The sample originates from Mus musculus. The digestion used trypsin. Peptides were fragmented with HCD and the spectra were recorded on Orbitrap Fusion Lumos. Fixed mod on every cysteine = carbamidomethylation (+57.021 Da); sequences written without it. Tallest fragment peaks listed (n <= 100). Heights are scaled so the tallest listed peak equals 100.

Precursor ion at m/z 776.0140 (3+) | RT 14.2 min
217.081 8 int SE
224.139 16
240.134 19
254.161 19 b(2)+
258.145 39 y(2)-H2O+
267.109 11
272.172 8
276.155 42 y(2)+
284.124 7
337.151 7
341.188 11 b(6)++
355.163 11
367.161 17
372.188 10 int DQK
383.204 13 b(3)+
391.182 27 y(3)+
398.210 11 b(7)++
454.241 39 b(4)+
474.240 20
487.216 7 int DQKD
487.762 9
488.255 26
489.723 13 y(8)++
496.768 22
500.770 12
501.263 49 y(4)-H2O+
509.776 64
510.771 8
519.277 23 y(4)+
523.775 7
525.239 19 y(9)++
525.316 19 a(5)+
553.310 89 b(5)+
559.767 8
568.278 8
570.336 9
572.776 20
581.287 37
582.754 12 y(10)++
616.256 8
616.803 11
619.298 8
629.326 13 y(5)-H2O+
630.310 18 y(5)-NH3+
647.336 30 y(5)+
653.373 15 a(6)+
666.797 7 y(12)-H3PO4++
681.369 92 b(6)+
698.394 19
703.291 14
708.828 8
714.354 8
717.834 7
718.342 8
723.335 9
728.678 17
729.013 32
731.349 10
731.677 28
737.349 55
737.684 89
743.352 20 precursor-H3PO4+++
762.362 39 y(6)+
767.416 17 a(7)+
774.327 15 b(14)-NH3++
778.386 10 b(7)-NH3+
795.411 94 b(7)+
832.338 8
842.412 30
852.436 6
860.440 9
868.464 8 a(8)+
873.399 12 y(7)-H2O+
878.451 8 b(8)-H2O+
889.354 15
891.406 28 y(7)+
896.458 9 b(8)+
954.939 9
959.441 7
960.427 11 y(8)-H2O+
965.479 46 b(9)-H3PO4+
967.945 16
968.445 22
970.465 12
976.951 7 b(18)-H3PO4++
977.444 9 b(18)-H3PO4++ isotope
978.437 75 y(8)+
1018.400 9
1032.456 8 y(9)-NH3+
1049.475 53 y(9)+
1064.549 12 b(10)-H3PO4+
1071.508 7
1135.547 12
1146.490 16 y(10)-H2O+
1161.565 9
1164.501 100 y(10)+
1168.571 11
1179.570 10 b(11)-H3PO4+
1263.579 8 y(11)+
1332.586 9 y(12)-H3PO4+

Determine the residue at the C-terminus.
It is lysine (K).

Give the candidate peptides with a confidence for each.
RPEAVQNTS[Phospho]VDASEDQKDEK
Reliability: 95%

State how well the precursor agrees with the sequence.
Theory gives m/z 776.0113; the error is then +3.4 ppm.

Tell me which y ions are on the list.
y2, y3, y4, y5, y6, y7, y8, y9, y10 and y11.

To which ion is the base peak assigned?
The m/z 1164.501 peak is y(10)+, meaning the last 10 residues (DASEDQKDEK), charge 1+.